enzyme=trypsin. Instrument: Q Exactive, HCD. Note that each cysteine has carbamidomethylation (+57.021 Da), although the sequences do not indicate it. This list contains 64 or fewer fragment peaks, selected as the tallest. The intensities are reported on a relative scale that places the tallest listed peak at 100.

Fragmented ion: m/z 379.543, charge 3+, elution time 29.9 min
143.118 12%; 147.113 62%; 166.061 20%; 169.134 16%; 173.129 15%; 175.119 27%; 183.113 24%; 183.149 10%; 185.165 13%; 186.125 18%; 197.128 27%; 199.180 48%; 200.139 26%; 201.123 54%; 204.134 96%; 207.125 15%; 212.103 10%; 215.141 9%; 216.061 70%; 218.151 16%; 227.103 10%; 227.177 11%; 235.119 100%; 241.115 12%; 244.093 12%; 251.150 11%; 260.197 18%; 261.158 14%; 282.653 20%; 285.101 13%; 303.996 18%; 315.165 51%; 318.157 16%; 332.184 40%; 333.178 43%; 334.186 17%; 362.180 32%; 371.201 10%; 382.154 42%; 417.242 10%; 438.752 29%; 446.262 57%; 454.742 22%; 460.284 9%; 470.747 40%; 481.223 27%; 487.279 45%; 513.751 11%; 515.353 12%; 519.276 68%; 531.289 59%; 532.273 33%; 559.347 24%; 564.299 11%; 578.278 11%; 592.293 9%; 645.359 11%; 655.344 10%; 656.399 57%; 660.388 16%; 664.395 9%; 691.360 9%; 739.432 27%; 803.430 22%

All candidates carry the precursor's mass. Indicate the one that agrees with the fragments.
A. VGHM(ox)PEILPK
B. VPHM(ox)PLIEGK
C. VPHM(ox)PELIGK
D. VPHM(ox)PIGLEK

Answer: B, VPHM(ox)PLIEGK.

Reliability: 99%
Identified fragments: 147.11 is y1; 204.13 is y2; 333.18 is y3; 446.26 is y4; 559.35 is y5; 656.40 is y6; 803.43 is y7; 470.75 is y8++; 519.28 is y9++; 197.13 is b2; 334.19 is b3; 481.22 is b4; 241.12 is b4++; 578.28 is b5; 691.36 is b6; 186.13 is y2-H2O; 315.17 is y3-H2O; 739.43 is y7-CH4SO; 438.75 is y8-CH4SO++; 487.28 is y9-CH4SO++; 169.13 is a2; 382.15 is internal-PHM(ox); 592.29 is internal-PHM(ox)PL